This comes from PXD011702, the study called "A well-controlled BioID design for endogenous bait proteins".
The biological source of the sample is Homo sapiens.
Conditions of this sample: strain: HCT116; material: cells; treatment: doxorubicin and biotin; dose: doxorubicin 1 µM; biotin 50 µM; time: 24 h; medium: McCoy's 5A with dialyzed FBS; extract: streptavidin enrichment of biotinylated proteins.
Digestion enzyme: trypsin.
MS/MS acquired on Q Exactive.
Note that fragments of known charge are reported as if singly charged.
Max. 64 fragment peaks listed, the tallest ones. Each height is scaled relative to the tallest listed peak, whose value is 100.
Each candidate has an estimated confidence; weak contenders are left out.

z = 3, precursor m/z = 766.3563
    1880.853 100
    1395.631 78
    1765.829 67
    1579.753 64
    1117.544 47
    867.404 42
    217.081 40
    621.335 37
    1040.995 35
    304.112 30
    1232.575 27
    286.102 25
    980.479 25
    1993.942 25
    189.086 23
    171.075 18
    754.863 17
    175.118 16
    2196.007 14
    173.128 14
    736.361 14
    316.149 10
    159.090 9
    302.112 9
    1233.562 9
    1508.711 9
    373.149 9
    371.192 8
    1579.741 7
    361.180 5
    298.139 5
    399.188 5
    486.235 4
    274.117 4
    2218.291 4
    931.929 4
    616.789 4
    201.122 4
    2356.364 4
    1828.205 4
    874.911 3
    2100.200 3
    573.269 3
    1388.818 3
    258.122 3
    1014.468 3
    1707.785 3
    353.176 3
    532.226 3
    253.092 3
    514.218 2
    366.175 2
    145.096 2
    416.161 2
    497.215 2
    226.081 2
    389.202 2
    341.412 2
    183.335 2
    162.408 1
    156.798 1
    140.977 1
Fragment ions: 175.12 -> y1 +R; 361.18 -> y3 +AD; 621.34 -> y5 +FL; 736.36 -> y6 +D; 867.40 -> y7 +M; 980.48 -> y8 +L; 1117.54 -> y9 +H; 1232.58 -> y10 +D; 616.79 -> y10²⁺; 1395.63 -> y11 +Y; 1508.71 -> y12 +L; 754.86 -> y12²⁺; 1579.75 -> y13 +A; 1765.83 -> y14 +W; 1880.85 -> y15 +D; 1993.94 -> y16 +L; 1041.00 -> y17²⁺ +S; 2196.01 -> y18 +D; 217.08 -> b2 +TD; 304.11 -> b3 +S; 532.23 -> b5 +LD; 874.91 -> y14-NH3²⁺; 931.93 -> y15-H2O²⁺; 286.10 -> b3-H2O; 399.19 -> b4-H2O; 514.22 -> b5-H2O; 189.09 -> a2; 173.13 -> int SL-CO; 201.12 -> int SL; 253.09 -> int DH; 258.12 -> int WA; 274.12 -> int DW-CO; 298.14 -> int DSL-H2O; 302.11 -> int DW; 316.15 -> int DSL; 366.18 -> int DHL; 373.15 -> int DWA; 486.24 -> int LDWA; 497.22 -> int DHLM; 159.09 -> immonium W
Ranking: {"TDSLDWALYDHLMDFLADR": "99%"}
Modified residues: none
Chemical formula: C103H149N25O33S
Intensity explained: 90%
Backbone bonds with an ion: 16 of 18
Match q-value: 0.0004
Organism: Homo sapiens
Termini: one end was not made by the enzyme